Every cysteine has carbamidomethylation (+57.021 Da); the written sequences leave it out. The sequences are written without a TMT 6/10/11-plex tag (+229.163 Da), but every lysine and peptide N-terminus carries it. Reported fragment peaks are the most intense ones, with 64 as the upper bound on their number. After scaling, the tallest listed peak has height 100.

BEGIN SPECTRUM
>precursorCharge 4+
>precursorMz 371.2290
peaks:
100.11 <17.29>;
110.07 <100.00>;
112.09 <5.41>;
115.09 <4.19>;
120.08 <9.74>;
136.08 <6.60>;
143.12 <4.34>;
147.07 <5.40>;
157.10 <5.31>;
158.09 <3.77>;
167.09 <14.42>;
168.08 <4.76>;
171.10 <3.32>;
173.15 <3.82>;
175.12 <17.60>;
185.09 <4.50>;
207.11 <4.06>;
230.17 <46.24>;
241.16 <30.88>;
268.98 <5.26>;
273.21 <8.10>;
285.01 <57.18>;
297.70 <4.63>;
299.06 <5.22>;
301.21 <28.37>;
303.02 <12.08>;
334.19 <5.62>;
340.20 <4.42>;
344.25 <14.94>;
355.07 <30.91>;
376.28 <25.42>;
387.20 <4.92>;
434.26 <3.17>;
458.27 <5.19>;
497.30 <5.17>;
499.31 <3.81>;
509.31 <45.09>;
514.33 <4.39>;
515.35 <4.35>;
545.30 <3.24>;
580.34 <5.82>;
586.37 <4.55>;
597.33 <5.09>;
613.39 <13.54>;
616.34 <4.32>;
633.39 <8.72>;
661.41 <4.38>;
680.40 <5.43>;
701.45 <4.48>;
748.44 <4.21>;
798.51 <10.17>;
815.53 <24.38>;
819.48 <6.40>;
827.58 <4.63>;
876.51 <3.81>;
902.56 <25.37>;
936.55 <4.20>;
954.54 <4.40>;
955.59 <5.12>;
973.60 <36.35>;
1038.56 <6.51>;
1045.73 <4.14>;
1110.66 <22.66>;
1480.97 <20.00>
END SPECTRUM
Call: AAHASPSVRK
Chance of being right: 99%
Calculated mass: 1480.8880 Da
Precursor mass error: -0.7 ppm
Intensity explained: 53%
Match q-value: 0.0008
Measured neutral mass: 1480.887 Da
Order taken from the database: P6-R9
Ions assigned: y1 at 376.28 | y5 at 815.53 | y6 at 902.56 | y7 at 973.60 | y8 at 1110.66 | b1 at 301.21 | b3 at 509.31 | b4 at 580.34 | b5²⁺ at 334.19 | y2-NH3 at 515.35 | y4-NH3 at 701.45 | y5-NH3 at 798.51 | y7-H2O at 955.59 | b9-NH3²⁺ at 545.30 | a1 at 273.21 | a2 at 344.25 | internal-SP-CO at 157.10 | internal-SP at 185.09 | imm. H at 110.07 | imm. R-NH3 at 112.09 | whole tag at 230.17

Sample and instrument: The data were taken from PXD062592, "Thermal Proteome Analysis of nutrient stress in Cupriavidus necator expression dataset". The sample was sourced from Cupriavidus necator H16. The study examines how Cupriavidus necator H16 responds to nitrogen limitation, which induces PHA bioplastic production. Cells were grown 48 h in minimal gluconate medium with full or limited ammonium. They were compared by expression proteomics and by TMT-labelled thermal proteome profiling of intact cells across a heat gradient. Sample details: strain: H16; material: cells. Protein digestion was performed with trypsin. Acquisition was done on Q Exactive. Fragment m/z values are singly charged equivalents where a charge could be assigned, and as recorded otherwise.